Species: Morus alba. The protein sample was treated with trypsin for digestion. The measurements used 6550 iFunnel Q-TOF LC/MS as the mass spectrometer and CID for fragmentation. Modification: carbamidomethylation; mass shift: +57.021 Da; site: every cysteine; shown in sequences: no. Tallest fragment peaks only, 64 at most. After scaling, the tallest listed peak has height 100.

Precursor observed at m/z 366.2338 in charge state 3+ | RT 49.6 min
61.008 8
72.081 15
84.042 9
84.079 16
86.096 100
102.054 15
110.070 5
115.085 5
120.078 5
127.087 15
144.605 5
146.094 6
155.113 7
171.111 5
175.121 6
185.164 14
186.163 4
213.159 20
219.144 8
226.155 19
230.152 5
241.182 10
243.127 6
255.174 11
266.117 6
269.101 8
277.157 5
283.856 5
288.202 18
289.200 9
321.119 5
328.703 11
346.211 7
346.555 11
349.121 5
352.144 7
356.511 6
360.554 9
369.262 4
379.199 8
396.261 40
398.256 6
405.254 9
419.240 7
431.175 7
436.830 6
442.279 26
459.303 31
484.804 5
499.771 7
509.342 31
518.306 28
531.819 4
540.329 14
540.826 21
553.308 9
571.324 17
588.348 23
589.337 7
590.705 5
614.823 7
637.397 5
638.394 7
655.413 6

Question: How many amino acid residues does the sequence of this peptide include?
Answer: 9 residues.

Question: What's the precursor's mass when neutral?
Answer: 1095.680 Da; that is (m/z − 1.00728) times 3.

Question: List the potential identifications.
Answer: KPGLLEK(carb)LR - high

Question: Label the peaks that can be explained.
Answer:
86.10 → L/I immonium
396.26 → b4
509.34 → b5
459.30 → y3
442.28 → y3-NH3
588.35 → y4
226.16 → b2
288.20 → y2
571.32 → y4-NH3
102.05 → E immonium
255.17 → b5++
405.25 → b7++
360.55 → prec-NH3+++
638.39 → b6
175.12 → y1
144.61 → y2++
484.80 → y8++
230.15 → y3++

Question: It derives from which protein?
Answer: Dehydrin ERD10 (L484_011671, W9RF95, Morus notabilis), residues 94 to 102.

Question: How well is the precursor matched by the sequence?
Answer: The calculated m/z comes out at 366.2328, for an error of +2.9 ppm.